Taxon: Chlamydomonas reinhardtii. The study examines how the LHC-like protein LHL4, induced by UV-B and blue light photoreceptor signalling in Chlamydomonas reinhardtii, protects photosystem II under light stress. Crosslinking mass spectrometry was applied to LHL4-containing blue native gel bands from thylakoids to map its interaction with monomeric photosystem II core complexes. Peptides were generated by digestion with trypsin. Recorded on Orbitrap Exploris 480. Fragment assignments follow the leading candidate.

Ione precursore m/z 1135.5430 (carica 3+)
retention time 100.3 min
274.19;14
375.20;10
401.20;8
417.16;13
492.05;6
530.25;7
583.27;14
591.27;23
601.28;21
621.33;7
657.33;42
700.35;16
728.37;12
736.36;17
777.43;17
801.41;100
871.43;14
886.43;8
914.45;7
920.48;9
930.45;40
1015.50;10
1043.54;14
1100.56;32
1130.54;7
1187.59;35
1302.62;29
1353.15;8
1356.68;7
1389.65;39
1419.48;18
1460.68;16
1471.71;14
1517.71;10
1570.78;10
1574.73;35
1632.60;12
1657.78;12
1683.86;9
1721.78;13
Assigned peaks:
375.20 y3
591.27 y5
801.41 y7
930.45 y8
1043.54 y9
1100.56 y10
1187.59 y11
1302.62 y12
1389.65 y13
1460.68 y14
1517.71 y15
1574.73 y16
1721.78 y17
1353.15 y25²⁺
417.16 b4
530.25 b5
601.28 b6
700.35 b7
886.43 b8
621.33 b11²⁺
1356.68 b12
1471.71 b13
736.36 b13²⁺
1570.78 b14
1683.86 b15
1657.78 y17-CH4SO
583.27 b6-H2O
401.20 internal ISEA
Peptide: TAEDLAVWNKLDDVIM(+15.99)GGASDSGLEPISEAER, almost certain, 99%
Mods: oxidation on M16; Molecular formula: C144H230N38O55S; Theoretical neutral mass: 3403.6089 Da; Precursor error: -0.5 ppm; Intensity explained: 77%; Bonds covered: 22 of 31; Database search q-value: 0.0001; Organism: Chlamydomonas reinhardtii